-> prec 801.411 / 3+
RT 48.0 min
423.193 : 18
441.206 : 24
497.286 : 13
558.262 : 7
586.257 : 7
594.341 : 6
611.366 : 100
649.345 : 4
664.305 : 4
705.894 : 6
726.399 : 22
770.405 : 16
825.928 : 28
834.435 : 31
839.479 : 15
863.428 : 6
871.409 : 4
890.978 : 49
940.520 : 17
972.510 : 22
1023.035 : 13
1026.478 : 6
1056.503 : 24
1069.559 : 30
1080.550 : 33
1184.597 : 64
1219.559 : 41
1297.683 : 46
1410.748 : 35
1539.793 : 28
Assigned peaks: 611.37 y5; 726.40 y6; 839.48 y7; 940.52 y8; 1069.56 y9; 1184.60 y10; 1297.68 y11; 649.35 y11++; 1410.75 y12; 705.89 y12++; 1539.79 y13; 770.41 y13++; 834.44 y14++; 890.98 y15++; 972.51 y16++; 1023.04 y17++; 1080.55 y18++; 863.43 b7; 497.29 y4-NH3; 594.34 y5-NH3; 825.93 y14-NH3++; 441.21 b4-H2O
Shortlist:
1. ELDTYLQELLDETLDPNRPK (confident)
Mods: none
Formula: C105H168N26O38
Monoisotopic mass: 2401.2013 Da
Backbone bonds with an ion: 14 of 19
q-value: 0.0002

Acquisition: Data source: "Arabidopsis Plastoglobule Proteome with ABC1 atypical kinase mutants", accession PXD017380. The sample under study is from Arabidopsis thaliana. Recorded for this sample: strain: Col-0; time: 2.5 weeks growth; medium: soil, 16 hour photoperiod. Enzymatic digestion was performed using trypsin. Source instrument: Q Exactive.